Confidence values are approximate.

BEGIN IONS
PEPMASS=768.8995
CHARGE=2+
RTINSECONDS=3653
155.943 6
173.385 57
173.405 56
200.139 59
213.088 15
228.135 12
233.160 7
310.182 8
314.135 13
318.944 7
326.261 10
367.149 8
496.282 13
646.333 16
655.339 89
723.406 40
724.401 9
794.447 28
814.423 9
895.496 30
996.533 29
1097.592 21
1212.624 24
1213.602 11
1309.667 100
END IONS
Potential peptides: unidentified
Precursor neutral mass: 1535.784 Da

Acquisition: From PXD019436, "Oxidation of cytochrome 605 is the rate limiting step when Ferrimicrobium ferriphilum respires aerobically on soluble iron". The sample was obtained from Ferrimicrobium acidiphilum DSM 19497. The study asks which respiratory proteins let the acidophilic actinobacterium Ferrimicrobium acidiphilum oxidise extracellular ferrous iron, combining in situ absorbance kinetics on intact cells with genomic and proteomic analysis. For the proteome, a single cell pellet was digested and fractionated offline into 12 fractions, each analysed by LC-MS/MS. The sample: run type: fraction series; strain: DSM 19497; material: cells; fraction: basic reverse phase fraction 07. Digested with trypsin. Fragmentation was carried out by HCD, with Orbitrap Fusion as the instrument.